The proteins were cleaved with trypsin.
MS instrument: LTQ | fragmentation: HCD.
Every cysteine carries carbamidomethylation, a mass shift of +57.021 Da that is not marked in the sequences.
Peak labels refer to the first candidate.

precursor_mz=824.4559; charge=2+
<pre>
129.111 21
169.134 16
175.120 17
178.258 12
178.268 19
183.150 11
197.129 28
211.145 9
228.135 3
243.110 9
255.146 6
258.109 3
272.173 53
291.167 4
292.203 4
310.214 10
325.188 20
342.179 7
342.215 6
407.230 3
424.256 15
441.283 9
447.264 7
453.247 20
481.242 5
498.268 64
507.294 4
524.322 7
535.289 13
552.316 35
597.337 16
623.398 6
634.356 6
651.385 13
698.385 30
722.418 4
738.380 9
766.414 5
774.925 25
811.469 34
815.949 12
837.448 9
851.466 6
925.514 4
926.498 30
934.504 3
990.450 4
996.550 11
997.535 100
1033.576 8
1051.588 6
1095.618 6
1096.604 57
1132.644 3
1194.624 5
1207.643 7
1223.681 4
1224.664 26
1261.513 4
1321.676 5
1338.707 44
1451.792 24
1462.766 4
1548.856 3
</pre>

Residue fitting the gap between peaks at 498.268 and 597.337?
Here the gap is 99.069, a match for valine (V) with its residue mass of 99.068.

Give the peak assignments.
y1 +R at 175.120 | y2 +P at 272.173 | y4 +PE at 498.268 | y5 +V at 597.337 | y6 +T at 698.385 | y7 +I at 811.469 | y8 +N(deam) at 926.498 | y9 +A at 997.535 | y10 +V at 1096.604 | y11 +Q at 1224.664 | y12 +N at 1338.707 | y13 +L at 1451.792 | y14 +P at 1548.856 | y14(2+) at 774.925 | b2 +VP at 197.129 | b3 +L at 310.214 | b4 +N at 424.256 | b5 +Q at 552.316 | b6 +V at 651.385 | b7 +A at 722.418 | b8 +N(deam) at 837.448 | b10 +IT at 1051.588 | y2-NH3 at 255.146 | y4-NH3 at 481.242 | y11-NH3 at 1207.643 | y12-NH3 at 1321.676 | y14-NH3(2+) at 766.414 | b3-H2O at 292.203 | b4-NH3 at 407.230 | b5-NH3 at 535.289 | b6-NH3 at 634.356 | b10-H2O at 1033.576 | b11-H2O at 1132.644 | a2 at 169.134 | a5 at 524.322 | p-NH3(2+) at 815.949 | internal-PL-CO at 183.150 | internal-PL at 211.145 | internal-LN at 228.135 | internal-NQ at 243.110 | internal-PLN at 325.188 | internal-NQV at 342.179 | internal-PLNQ at 453.247

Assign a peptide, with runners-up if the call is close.
VPLNQVAN(deam)ITVPEPR, probability 0.99